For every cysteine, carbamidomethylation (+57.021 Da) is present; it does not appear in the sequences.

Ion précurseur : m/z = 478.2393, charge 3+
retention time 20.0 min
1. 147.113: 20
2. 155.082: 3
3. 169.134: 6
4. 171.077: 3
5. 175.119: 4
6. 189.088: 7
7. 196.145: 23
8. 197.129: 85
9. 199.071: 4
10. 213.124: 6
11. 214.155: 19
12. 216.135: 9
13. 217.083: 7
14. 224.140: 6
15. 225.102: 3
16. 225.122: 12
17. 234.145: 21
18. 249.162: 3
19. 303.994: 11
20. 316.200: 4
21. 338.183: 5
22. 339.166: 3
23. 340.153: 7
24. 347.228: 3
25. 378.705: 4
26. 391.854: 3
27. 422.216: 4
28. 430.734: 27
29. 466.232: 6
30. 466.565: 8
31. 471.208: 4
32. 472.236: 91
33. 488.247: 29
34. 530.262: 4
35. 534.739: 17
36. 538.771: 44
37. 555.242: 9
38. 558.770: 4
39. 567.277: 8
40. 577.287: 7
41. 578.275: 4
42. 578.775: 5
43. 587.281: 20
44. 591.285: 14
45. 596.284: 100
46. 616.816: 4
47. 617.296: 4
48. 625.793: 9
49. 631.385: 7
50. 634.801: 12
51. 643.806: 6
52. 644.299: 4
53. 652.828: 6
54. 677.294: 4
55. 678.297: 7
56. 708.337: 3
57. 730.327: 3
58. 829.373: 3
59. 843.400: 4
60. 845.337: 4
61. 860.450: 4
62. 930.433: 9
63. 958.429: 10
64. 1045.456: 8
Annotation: {"y1+": 147.113, "y2+": 234.145, "y3+": 347.228, "y5+": 631.385, "y5++": 316.200, "y7+": 860.450, "y7++": 430.734, "y8++": 488.247, "y9++": 538.771, "y10++": 596.284, "y11++": 652.828, "b8+": 958.429, "b11++": 643.806, "y2-H2O+": 216.135, "y7-NH3++": 422.216, "y9-NH3++": 530.262, "y10-H2O++": 587.281, "b2-H2O+": 224.140, "b2-NH3+": 225.122, "b3-H2O+": 339.166, "b3-NH3+": 340.153, "b5-H2O+": 555.242, "b8-NH3++": 471.208, "b9-H2O++": 534.739, "b10-H2O++": 591.285, "b11-H2O++": 634.801, "a2+": 214.155, "a8+": 930.433, "precursor-H2O+++": 472.236, "internal DT-CO": 189.088, "internal DT-H2O": 199.071, "internal DT": 217.083}
Call: QIDTDNDRQLSK, 0.99
PTMs: none
Theoretical neutral mass: 1431.6954 Da
Backbone bonds with an ion: 10 of 11
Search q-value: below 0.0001
Residues whose order the peaks leave open: N6-D7

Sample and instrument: The sample was taken from Bos taurus. Recorded for this sample: material: testes parenchyma. Peptides were generated by digestion with trypsin. Mass spectrometer Q Exactive, fragmentation HCD.